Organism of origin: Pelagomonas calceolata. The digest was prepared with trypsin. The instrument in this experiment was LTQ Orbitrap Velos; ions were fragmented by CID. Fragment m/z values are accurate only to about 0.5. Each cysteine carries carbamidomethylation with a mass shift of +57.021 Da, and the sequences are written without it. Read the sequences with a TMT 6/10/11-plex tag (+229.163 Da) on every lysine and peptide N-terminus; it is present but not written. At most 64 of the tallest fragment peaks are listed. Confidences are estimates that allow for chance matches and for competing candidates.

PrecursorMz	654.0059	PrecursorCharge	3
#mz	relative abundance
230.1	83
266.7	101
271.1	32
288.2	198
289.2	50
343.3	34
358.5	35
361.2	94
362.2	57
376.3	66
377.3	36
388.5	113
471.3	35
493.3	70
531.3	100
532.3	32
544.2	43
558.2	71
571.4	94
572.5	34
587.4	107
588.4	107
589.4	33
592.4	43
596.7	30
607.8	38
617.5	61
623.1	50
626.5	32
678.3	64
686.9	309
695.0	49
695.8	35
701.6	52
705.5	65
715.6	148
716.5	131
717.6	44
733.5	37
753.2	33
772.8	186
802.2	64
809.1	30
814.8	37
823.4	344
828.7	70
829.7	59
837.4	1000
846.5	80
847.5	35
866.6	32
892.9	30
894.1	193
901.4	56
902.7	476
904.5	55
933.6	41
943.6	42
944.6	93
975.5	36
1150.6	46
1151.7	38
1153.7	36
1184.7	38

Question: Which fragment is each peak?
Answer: b11++ at 837.4 | y10++ at 686.9 | y2 at 288.2 | b10++ at 772.8 | b9++ at 715.6 | b3 at 588.4 | y4 at 531.3 | b3-NH3 at 571.4 | b2++ at 230.1 | y6 at 846.5 | b6++ at 493.3 | y7 at 975.5 | y6 iso1 at 847.5 | b3-NH3 iso1 at 572.5 | b3 iso1 at 589.4 | y4 iso1 at 532.3

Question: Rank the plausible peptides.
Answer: QTEQLREWENEIR
ID confidence: secure

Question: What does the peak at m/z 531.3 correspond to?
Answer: What appears at m/z 531.3 is y4, namely the last 4 residues (NEIR), charge 1+.

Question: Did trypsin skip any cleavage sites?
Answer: Total missed: 1 (after R6).

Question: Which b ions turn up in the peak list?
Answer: b2, b3, b6, b9, b10 and b11.